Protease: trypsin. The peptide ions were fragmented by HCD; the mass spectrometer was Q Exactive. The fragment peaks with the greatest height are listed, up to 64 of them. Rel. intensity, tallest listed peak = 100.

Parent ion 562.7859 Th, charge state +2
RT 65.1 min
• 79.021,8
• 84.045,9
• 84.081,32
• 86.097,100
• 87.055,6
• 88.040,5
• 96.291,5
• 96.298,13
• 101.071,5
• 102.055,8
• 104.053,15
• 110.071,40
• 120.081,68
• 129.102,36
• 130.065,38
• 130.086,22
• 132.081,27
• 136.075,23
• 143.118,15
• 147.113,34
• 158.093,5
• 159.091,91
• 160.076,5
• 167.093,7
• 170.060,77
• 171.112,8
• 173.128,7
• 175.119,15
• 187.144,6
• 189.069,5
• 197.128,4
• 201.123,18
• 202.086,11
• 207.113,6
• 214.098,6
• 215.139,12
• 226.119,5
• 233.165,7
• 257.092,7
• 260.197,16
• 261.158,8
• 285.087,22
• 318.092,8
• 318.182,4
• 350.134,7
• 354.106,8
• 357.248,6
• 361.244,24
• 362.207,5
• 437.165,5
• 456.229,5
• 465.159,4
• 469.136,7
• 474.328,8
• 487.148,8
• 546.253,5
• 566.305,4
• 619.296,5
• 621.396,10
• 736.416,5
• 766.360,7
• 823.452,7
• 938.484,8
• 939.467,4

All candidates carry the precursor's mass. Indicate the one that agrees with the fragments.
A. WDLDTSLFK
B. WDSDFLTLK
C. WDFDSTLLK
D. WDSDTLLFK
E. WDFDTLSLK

Option B: WDSDFLTLK. Count of matched b and y ions: 3 for A, 8 for B, 5 for C, 5 for D and 4 for E.

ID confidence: 0.99
Marked peaks: 84.08 is K-17 immonium; 86.10 is L/I immonium; 88.04 is D immonium; 120.08 is F immonium; 129.10 is y1-18; 130.09 is y1-17; 147.11 is y1; 159.09 is W immonium; 260.20 is y2; 318.09 is int. DSD; 350.13 is int. SDF; 361.24 is y3; 362.21 is int. FLT; 465.16 is int. DSDF; 474.33 is y4; 621.40 is y5; 736.42 is y6; 823.45 is y7; 938.48 is y8